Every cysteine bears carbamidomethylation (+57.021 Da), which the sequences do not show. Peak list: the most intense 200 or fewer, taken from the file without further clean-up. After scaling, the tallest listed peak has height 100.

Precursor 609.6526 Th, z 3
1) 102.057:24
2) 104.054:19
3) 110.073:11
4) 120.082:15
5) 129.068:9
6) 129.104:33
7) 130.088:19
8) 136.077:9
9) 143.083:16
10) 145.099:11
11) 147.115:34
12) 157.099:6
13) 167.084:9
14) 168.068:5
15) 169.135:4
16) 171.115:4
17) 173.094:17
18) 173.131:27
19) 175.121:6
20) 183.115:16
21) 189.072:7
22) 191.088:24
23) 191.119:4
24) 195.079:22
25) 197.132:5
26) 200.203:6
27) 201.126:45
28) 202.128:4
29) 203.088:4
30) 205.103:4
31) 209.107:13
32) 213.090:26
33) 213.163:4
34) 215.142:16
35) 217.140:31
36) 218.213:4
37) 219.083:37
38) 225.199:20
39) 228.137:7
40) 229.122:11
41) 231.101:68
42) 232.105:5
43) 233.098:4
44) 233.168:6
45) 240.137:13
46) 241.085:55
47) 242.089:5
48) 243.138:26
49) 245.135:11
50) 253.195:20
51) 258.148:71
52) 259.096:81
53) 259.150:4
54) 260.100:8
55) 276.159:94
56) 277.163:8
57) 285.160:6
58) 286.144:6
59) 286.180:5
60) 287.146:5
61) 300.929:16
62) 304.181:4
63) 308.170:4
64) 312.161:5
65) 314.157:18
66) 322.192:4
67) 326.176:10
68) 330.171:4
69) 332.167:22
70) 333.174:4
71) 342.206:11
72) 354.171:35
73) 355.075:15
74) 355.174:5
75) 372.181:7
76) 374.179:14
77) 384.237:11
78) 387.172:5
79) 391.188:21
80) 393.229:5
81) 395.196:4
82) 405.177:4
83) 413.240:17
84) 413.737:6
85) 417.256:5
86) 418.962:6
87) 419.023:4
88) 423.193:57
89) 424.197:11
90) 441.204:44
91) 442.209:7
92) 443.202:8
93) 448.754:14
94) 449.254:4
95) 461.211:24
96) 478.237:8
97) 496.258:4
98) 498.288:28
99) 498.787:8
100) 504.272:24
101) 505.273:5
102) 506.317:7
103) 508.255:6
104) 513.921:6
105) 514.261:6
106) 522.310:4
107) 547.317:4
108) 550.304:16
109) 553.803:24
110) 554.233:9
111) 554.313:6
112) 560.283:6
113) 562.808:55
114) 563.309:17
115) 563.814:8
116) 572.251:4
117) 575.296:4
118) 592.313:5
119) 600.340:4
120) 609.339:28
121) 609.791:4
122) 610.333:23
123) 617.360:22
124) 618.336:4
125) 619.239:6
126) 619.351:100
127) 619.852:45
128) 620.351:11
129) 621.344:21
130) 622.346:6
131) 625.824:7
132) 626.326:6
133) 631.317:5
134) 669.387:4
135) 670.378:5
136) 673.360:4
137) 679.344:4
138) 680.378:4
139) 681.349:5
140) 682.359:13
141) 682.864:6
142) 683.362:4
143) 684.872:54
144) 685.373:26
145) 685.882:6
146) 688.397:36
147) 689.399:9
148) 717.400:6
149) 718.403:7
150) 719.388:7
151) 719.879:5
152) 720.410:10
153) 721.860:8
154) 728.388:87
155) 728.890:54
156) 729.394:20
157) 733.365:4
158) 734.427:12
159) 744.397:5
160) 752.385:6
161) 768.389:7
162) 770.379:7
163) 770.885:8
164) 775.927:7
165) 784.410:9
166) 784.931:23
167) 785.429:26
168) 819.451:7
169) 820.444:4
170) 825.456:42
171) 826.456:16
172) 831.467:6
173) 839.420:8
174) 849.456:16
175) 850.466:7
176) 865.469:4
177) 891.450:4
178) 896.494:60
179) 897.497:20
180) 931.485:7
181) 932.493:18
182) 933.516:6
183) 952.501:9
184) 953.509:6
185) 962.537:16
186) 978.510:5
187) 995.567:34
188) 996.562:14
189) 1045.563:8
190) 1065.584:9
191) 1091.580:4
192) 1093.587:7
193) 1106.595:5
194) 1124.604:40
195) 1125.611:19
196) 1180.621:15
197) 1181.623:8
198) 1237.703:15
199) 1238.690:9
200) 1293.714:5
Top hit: EELSMIEVAHAILDEK
Confidence: 0.99
Runners-up: none
PTMs: none
Precursor mass error: +12.5 ppm
Share of listed intensity explained: 67%
Bond coverage: 15 of 15
Taxon: Carnobacterium maltaromaticum
Precursor neutral mass: 1825.936 Da
Order not shown by the fragments: none
Fragment annotation:
| m/z | ion |
|---|---|
| 619.35 | y11 2+ |
| 276.16 | y2 |
| 728.39 | y13 2+ |
| 259.10 | b2 |
| 258.15 | y2-H2O |
| 231.10 | a2 |
| 896.49 | y8 |
| 241.09 | b2-H2O |
| 562.81 | y10 2+ |
| 728.89 | y13 2+ M+1 |
| 684.87 | y12 2+ |
| 619.85 | y11 2+ M+1 |
| 201.13 | LS internal |
| 441.20 | b4-H2O |
| 825.46 | y7 |
| 1124.60 | y10 |
| 219.08 | SM internal |
| 688.40 | y6 |
| 354.17 | b3-H2O |
| 147.12 | y1 |
| 995.57 | y9 |
| 129.10 | y1-H2O |
| 217.14 | MI-CO internal |
| 498.29 | y9 2+ |
| 173.13 | LS-CO internal |
| 685.37 | y12 2+ M+1 |
| 785.43 | y14 2+ M+1 |
| 243.14 | EL internal |
| 102.06 | a1 |
| 461.21 | ELSM internal |
| 191.09 | SM-CO internal |
| 504.27 | y4 |
| 553.80 | y10-H2O 2+ |
| 784.93 | y14 2+ |
| 332.17 | LSM internal |
| 617.36 | y5 |
| 391.19 | y3 |
| 897.50 | y8 M+1 |
| 729.39 | y13 2+ M+2 |
| 130.09 | y1-NH3 |
| 1125.61 | y10 M+1 |
| 104.05 | M immonium |
| 314.16 | LSM-H2O internal |
| 563.31 | y10 2+ M+1 |
| 826.46 | y7 M+1 |
| 183.12 | LS-H2O internal |
| 849.46 | y15 2+ |
| 215.14 | EL-CO internal |
| 1237.70 | y11 |
| 996.56 | y9 M+1 |
| 374.18 | MIE internal |
| 448.75 | y8 2+ |
| 209.11 | AH internal |
| 245.14 | MI internal |
| 342.21 | IEV internal |
| 229.12 | EV internal |
| 620.35 | y11 2+ M+2 |
| 110.07 | H immonium |
| 689.40 | y6 M+1 |
| 277.16 | y2 M+1 |
| 260.10 | b2 M+1 |
| 563.81 | y10 2+ M+2 |
| 498.79 | y9 2+ M+1 |
| 442.21 | b4-H2O M+1 |
| 775.93 | y14-H2O 2+ |
| 719.39 | y13-H2O 2+ |
| 372.18 | b3 |
| 242.09 | b2-H2O M+1 |
| 505.27 | y4 M+1 |
| 393.23 | AHAI internal |
| 355.17 | b3-H2O M+1 |
| 312.16 | ELS-H2O internal |
| 719.88 | y13-NH3 2+ |
| 232.11 | a2 M+1 |
| 1106.60 | y10-H2O |
| 333.17 | LSM internal M+1 |
| 572.25 | b5-H2O |
| 330.17 | ELS internal |
| 259.15 | y2-H2O M+1 |
| 322.19 | HAI internal |
| 449.25 | y8 2+ M+1 |
| 202.13 | LS internal M+1 |
| 171.12 | VA internal |

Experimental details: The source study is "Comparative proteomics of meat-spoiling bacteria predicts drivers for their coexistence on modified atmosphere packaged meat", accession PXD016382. Experimental condition: material: bacterial cells; medium: meat simulation medium; time: exponential growth phase. The peptides result from digestion with trypsin. Spectra were recorded on Q Exactive HF-X using HCD fragmentation.